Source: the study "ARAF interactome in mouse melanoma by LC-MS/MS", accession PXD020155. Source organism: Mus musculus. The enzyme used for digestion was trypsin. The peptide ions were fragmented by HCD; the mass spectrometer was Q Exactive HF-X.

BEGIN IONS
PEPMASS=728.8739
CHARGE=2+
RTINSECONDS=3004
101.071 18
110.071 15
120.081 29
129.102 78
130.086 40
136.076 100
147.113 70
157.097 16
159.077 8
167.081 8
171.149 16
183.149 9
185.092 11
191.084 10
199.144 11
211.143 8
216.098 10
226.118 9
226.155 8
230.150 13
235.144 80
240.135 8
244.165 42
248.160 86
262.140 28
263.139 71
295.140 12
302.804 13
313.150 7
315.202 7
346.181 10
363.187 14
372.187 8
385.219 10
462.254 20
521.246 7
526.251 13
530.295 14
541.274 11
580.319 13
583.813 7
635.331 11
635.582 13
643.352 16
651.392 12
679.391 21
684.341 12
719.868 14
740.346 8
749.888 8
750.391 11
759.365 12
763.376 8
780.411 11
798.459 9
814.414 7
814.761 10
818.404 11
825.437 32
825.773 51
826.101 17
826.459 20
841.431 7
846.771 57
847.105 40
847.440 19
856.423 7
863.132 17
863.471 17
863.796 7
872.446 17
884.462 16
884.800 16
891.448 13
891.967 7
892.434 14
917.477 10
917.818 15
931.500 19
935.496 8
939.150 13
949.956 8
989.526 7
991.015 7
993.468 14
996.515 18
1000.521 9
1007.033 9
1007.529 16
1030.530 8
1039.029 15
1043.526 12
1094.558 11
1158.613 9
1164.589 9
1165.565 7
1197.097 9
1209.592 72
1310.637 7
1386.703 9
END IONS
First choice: TGENFRLIYDTK (0.99)
Modifications: none
Calculated mass: 1455.7358 Da
Precursor error: -1.7 ppm
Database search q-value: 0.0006
Residues the ladder does not order: T1-G2, E3-I8
Labelled peaks: 120.081 is imm. F | 129.102 is y1-H2O+ | 130.086 is y1-NH3+ | 136.076 is imm. Y | 147.113 is y1+ | 159.077 is b2+ | 230.150 is y2-H2O+ | 248.160 is y2+ | 363.187 is y3+ | 526.251 is y4+ | 719.868 is prec-H2O++ | 931.500 is b8+ | 1094.558 is b9+ | 1209.592 is b10+ | 1310.637 is b11+
Probable second peptide in the scan: IRDPNQGGKDITEEIMSGAR/3 at m/z 729.70, with 385.219 is b3+ | 521.246 is y5+ | 763.376 is y7+ | 993.468 is y9+